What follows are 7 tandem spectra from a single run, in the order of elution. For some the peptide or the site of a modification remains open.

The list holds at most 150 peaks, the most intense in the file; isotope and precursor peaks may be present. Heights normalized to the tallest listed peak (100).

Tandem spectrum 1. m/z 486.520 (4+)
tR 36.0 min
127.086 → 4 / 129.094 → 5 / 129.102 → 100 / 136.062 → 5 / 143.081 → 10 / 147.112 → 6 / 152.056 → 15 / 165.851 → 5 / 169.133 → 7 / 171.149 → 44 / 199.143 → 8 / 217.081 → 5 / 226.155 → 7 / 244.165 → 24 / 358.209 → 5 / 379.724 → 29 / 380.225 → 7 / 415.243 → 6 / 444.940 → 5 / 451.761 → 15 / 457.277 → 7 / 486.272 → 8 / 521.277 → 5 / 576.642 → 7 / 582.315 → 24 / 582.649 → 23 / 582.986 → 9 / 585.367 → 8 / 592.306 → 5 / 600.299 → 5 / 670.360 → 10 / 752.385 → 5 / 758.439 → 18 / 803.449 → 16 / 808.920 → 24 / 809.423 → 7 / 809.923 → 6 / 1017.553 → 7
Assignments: 129.102 y1-18, 147.112 y1, 171.149 a2, 199.143 b2, 226.155 y2-18, 244.165 y2, 358.209 y3, 451.761 y8^2+, 457.277 y4, 521.277 b9^2+, 582.315 y15^3+, 582.649 y15^3+ iso1, 582.986 y15^3+ iso2, 585.367 y5, 803.449 y7, 808.920 y14^2+, 809.423 y14^2+ iso1, 809.923 y14^2+ iso2, 1017.553 y9
Peptide call: VVKNDELKDVSMKVNPK (0.99)
Modifications: none
Matched intensity: 68%
Cleavages seen: 10 of 16
Species: Arabidopsis thaliana
Observed mass: 1942.051 Da

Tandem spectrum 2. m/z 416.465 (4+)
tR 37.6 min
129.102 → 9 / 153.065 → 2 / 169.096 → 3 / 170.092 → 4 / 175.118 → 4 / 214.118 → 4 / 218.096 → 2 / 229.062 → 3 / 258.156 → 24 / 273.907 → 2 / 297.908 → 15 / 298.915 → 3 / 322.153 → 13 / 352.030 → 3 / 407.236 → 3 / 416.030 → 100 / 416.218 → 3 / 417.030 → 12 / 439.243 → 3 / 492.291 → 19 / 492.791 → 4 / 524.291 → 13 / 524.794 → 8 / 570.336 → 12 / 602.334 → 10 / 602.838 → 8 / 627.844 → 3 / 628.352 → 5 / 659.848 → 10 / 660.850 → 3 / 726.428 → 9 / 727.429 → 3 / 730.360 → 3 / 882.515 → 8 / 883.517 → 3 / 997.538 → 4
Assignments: 153.065 y2-17^2+, 175.118 y1, 214.118 b2, 258.156 y2-64, 322.153 y2, 407.236 y7-64^2+, 439.243 y7^2+, 492.291 y9-64^2+, 492.791 y9-64^2+ iso1, 524.291 y9^2+, 524.794 y9^2+ iso1, 570.336 y11-64^2+, 602.334 y11^2+, 602.838 y11^2+ iso1, 627.844 y12-64^2+, 659.848 y12^2+
Peptide call: VNMDGVGIGRKVDM[Oxidation]R (0.99)
Modifications: oxidation on M14
Matched intensity: 42%
Cleavages seen: 7 of 14
Observed mass: 1661.831 Da

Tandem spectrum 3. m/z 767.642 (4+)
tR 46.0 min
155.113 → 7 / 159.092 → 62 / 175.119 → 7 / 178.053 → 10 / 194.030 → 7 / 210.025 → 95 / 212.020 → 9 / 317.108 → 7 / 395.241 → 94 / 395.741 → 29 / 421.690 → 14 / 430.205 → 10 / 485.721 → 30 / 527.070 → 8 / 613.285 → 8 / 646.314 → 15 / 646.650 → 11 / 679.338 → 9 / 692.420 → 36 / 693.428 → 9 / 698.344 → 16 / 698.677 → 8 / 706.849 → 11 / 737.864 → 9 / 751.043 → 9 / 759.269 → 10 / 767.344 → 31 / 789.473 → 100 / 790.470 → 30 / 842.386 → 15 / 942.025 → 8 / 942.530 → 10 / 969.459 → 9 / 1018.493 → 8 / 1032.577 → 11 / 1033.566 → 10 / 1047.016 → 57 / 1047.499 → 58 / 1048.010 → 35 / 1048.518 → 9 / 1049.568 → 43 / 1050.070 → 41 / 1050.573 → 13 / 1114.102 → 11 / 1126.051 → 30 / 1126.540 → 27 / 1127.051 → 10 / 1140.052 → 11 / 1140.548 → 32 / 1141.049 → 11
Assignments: 159.092 W immonium, 175.119 y1, 395.241 y7^2+, 395.741 y7^2+ iso1, 421.690 b8^2+, 485.721 b9^2+, 613.285 b18^3+, 646.314 b19^3+, 646.650 b19^3+ iso1, 679.338 b20^3+, 692.420 y6, 693.428 y6 iso1, 698.344 b21^3+, 698.677 b21^3+ iso1, 789.473 y7, 790.470 y7 iso1, 942.025 y17^2+, 942.530 y17^2+ iso1, 1018.493 b20^2+, 1032.577 y9, 1047.016 b21^2+, 1049.568 y20^2+, 1050.070 y20^2+ iso1, 1050.573 y20^2+ iso2, 1140.052 b22^2+
Peptide call: RSAESSSHQGASPPRSSQVVGWPPIGLHR (0.90)
Modifications: none
Matched intensity: 59%
Cleavages seen: 10 of 28
Observed mass: 3066.539 Da

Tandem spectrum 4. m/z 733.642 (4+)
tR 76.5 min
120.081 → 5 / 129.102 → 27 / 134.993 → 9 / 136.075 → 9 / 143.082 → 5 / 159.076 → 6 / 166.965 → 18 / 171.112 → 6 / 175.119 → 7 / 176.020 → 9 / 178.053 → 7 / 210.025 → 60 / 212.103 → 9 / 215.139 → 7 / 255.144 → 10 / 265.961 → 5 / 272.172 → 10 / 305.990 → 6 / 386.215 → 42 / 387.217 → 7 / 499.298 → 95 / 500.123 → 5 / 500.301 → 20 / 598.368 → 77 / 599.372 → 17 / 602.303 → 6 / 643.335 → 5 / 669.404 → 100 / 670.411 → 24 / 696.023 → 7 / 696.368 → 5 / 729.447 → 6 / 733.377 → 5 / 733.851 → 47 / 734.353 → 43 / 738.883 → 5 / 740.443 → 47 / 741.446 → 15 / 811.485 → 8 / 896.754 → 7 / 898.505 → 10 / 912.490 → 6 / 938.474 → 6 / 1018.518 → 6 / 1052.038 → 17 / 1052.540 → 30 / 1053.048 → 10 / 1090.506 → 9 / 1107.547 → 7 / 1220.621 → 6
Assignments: 120.081 F immonium, 143.082 internal AA, 159.076 internal AS, 171.112 internal IG, 175.119 y1, 212.103 internal NP, 255.144 y2-17, 272.172 y2, 386.215 y3, 387.217 y3 iso1, 499.298 y4, 500.301 y4 iso1, 598.368 y5, 599.372 y5 iso1, 602.303 b9-17^2+, 669.404 y6, 670.411 y6 iso1, 740.443 y7, 741.446 y7 iso1, 811.485 y8, 898.505 y9, 1052.038 b19-18^2+, 1052.540 b19-17^2+, 1053.048 b19-17^2+ iso1, 1090.506 b8-17, 1107.547 b8, 1220.621 b9
Peptide call: QFLFRDWNIGQAKSTVAASAAAVINPR (0.90)
Modifications: none
Matched intensity: 66%
Cleavages seen: 11 of 26
Observed mass: 2930.539 Da

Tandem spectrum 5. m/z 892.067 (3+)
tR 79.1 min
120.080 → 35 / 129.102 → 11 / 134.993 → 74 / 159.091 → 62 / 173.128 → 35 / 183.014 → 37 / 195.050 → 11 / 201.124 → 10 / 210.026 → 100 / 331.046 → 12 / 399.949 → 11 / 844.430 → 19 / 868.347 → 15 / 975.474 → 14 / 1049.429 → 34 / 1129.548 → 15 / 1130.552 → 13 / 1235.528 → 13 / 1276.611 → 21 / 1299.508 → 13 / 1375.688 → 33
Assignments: 120.080 F immonium, 159.091 W immonium, 173.128 a2, 201.124 b2, 844.430 b8, 868.347 y7, 975.474 b9, 1049.429 y9-64, 1129.548 b11, 1130.552 b11 iso1, 1276.611 b12, 1299.508 y10, 1375.688 b13
Peptide call: TVAGPRFDMPGFVWNMDQDSTM[Oxidation]R (0.80); or TVAGPRFDMPGFVWNM[Oxidation]DQDSTMR (0.10)
Species: Arabidopsis thaliana
Observed mass: 2673.179 Da

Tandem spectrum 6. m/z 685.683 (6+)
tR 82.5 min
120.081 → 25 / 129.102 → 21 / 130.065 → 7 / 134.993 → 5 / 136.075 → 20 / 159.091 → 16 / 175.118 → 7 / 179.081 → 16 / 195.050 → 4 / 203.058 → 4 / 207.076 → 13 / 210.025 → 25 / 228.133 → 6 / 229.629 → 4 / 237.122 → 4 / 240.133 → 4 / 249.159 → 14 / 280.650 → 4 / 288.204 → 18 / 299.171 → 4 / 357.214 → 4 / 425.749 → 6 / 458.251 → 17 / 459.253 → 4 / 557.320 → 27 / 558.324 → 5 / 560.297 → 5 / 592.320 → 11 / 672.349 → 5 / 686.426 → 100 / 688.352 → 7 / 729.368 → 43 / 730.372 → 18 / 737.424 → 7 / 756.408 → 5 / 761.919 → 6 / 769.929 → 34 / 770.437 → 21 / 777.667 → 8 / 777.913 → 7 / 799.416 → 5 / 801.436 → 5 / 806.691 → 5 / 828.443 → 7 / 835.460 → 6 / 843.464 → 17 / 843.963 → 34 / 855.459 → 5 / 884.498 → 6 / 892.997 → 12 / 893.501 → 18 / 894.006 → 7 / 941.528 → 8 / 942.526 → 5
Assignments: 120.081 F immonium, 136.075 Y immonium, 159.091 W immonium, 175.118 y1, 229.629 y3^2+, 240.133 b2-18, 357.214 b3, 458.251 y3, 459.253 y3 iso1, 557.320 y4, 558.324 y4 iso1, 672.349 y5, 729.368 y6, 730.372 y6 iso1, 769.929 b14^2+, 770.437 b14^2+ iso1, 828.443 y7, 843.464 b15^2+, 843.963 b15^2+ iso1, 884.498 b16-17^2+, 892.997 b16^2+, 893.501 b16^2+ iso1, 894.006 b16^2+ iso2, 941.528 y8, 942.526 y8 iso1
Peptide call: EKVKPLRLLDGSSDFVLTYEDKEGDWM[Oxidation]LVGDVPWR (0.90)
Modifications: oxidation on M27
Matched intensity: 53%
Cleavages seen: 11 of 34
Observed mass: 4108.054 Da

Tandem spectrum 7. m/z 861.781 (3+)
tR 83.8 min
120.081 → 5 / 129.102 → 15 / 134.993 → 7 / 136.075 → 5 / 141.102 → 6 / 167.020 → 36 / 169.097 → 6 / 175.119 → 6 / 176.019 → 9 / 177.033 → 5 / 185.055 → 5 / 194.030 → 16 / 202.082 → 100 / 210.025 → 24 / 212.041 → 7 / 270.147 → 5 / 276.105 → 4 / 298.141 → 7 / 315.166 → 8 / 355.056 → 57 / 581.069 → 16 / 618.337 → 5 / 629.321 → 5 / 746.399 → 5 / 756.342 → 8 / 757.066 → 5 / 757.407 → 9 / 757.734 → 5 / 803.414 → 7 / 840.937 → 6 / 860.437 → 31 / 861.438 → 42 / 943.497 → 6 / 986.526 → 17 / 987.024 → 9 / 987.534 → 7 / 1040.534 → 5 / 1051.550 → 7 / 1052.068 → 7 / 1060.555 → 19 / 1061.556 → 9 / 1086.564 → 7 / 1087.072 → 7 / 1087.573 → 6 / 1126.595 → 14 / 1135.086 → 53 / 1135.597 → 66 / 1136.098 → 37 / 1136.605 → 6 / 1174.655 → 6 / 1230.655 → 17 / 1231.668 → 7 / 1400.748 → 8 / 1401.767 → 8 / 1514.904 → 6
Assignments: 141.102 internal PA-28, 169.097 internal PA, 175.119 y1, 185.055 b2-17, 202.082 b2, 298.141 b3-17, 315.166 b3, 618.337 y4, 746.399 y6, 757.066 y22^3+, 757.407 y22^3+ iso1, 803.414 y7, 986.526 y19^2+, 987.024 y19^2+ iso1, 987.534 y19^2+ iso2, 1060.555 y10, 1061.556 y10 iso1, 1086.564 y21^2+, 1087.072 y21^2+ iso1, 1087.573 y21^2+ iso2, 1126.595 y22-17^2+, 1135.086 y22^2+, 1135.597 y22^2+ iso1, 1136.098 y22^2+ iso2, 1136.605 y22^2+ iso3, 1230.655 y12, 1231.668 y12 iso1, 1400.748 y14
Peptide call: SNLPAESELELGLGLSLGGGAWKER (0.90)
Modifications: none
Matched intensity: 56%
Cleavages seen: 11 of 24
Observed mass: 2582.321 Da

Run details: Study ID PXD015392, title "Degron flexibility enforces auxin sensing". Source species: Arabidopsis thaliana. In vitro reconstitution of auxin-triggered, SCF-TIR1-dependent ubiquitylation of the Arabidopsis AUX/IAA proteins IAA7 and IAA12, analysed by LC-MS to map ubiquitylated lysines. Related experiments use DSBU crosslinking mass spectrometry of TIR1-AUX/IAA complexes with and without auxin. The sample was digested using trypsin. Recorded on Q Exactive Plus.